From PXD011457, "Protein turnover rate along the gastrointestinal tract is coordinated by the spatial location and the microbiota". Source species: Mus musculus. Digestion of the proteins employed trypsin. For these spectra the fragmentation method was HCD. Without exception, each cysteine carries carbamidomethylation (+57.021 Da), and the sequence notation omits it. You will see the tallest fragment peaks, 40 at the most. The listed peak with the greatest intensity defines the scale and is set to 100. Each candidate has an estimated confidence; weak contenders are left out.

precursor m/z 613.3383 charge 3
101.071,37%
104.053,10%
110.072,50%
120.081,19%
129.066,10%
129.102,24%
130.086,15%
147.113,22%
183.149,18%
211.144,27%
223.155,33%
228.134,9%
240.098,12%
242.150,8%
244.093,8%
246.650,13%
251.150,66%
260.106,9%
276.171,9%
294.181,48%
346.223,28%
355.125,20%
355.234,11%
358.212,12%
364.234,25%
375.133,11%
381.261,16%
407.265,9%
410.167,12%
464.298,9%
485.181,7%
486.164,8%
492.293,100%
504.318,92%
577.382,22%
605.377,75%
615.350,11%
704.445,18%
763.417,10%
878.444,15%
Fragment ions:
147.113	y1
294.181	y2
407.265	y3
504.318	y4
763.417	y6
878.444	y7
251.150	b2
364.234	b3
492.293	b4
246.650	b4(2+)
605.377	b5
704.445	b6
129.102	y1-18
130.086	y1-17
276.171	y2-18
615.350	y5-17
346.223	b3-18
223.155	a2
464.298	a4
577.382	a5
183.149	internal-PL-28
211.144	internal-PL
228.134	internal-VQ
242.150	internal-LQ
244.093	internal-QD
260.106	internal-MQ
355.234	internal-LLQ
358.212	internal-PLF
375.133	internal-QDM
101.071	Imm-Q
104.053	Imm-M
110.072	Imm-H
120.081	Imm-F
Sequences that fit:
1. HLLQIVQQDMQPLFK - 99%
PTMs: none
Elemental formula: C84H136N22O22S
Monoisotopic mass: 1836.9920 Da
Error: +0.6 ppm
Share of listed intensity explained: 91%
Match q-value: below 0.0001
Protein: Exocyst complex component 3-like protein 4 (Exoc3l4, Q6DIA2)
Precursor neutral mass: 1836.993 Da